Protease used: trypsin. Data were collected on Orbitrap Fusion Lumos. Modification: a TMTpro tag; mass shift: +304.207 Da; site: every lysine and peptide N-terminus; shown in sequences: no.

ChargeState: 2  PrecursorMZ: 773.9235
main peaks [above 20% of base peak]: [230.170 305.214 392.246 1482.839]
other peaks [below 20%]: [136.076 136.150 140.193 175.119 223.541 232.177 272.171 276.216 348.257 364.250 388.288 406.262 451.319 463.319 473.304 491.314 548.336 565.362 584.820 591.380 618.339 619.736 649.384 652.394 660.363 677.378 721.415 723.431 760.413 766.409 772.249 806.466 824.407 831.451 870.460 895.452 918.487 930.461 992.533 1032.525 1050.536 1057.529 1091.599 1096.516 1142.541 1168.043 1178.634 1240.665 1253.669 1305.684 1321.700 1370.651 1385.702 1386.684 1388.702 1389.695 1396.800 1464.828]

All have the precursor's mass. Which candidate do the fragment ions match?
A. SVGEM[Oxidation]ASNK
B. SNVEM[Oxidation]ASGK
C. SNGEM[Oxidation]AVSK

Which one? A, SVGEM[Oxidation]ASNK.

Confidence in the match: confident
Assigned peaks: 305.214 cleaved tag | 364.250 a1+ | 392.246 b1+ | 451.319 y1+ | 463.319 a2+ | 473.304 b2-H2O+ | 491.314 b2+ | 548.336 b3+ | 565.362 y2+ | 649.384 a4+ | 652.394 y3+ | 677.378 b4+ | 723.431 y4+ | 760.413 b5-CH4SO+ | 806.466 y5-CH4SO+ | 824.407 b5+ | 831.451 b6-CH4SO+ | 870.460 y5+ | 895.452 b6+ | 918.487 b7-CH4SO+ | 992.533 y7-CH4SO+ | 1032.525 b8-CH4SO+ | 1091.599 y8-CH4SO+ | 1096.516 b8+